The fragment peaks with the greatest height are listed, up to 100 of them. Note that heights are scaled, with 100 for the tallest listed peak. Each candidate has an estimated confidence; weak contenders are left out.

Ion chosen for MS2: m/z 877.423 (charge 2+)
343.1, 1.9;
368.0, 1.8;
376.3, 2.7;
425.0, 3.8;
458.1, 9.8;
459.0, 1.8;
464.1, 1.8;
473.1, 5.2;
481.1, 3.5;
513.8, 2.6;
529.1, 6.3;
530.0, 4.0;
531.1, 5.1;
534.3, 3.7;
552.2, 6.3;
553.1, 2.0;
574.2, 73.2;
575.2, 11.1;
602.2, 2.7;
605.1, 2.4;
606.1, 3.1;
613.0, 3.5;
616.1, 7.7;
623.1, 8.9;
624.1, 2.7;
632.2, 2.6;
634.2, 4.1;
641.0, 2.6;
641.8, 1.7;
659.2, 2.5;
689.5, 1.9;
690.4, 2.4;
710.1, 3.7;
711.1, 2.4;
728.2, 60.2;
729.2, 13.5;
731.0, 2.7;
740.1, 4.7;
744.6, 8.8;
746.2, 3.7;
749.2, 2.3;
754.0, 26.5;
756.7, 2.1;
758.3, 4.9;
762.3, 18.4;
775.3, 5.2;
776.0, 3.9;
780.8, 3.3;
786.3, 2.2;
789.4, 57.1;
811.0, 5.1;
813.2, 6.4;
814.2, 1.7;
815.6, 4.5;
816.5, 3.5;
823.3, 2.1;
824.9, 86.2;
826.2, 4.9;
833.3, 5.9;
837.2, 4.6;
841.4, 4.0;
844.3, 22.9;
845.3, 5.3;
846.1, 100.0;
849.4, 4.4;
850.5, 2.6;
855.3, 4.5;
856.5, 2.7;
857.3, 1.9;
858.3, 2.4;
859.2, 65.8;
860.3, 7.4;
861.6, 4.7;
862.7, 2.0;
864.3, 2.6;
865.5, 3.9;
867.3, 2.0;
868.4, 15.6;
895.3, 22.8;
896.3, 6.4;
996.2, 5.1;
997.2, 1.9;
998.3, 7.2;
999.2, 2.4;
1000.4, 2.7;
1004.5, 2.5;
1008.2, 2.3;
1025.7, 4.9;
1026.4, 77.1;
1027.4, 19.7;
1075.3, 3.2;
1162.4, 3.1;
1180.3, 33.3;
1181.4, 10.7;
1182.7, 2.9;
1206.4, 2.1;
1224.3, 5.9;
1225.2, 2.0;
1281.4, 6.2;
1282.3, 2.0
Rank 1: [TMT6plex]-AGTDPSHMPTGPQAAS (99%)
Formula: C70[13C]4H117N20[15N]O26S; Intensity explained: 60%; Bonds covered: 8 of 15; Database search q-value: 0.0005; Protein: Myb-binding protein 1A (MYBBP1A, Q9BQG0); Organism: Homo sapiens; Measured neutral mass: 1752.831 Da; Stretches of unproven order: A1-D4, P5-S6, P9-G11, P12-Q13
Assignments:
- 473.1: y5
- 728.2: y8
- 859.2: y9
- 1180.3: y12
- 574.2: b4
- 758.3: b6
- 895.3: b7
- 1026.4: b8
- 1281.4: b11
- 754.0: b13^2
- 789.4: b14^2
- 824.9: b15^2
- 1162.4: y12-18
- 1206.4: b10-18
- 867.3: a7
- 868.4: p-18^2
- 575.2: b4 isotope
- 729.2: y8 isotope
- 860.3: y9 isotope
- 896.3: b7 isotope
- 1027.4: b8 isotope
- 1181.4: y12 isotope
- 1282.3: b11 isotope

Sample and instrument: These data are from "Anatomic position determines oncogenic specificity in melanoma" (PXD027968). organism=Homo sapiens. Sample details: strain: WM3918; material: melanoma cells; genotype: CRKL overexpression; extract: anti-V5 immunoprecipitation; multiplexed groups: V5-tagged CRKL bait (6 replicates) and untagged CRKL control (5 replicates). Enzyme: trypsin. Acquisition: CID on Orbitrap Fusion Lumos. Expect fragment mass errors of up to 0.5 m/z.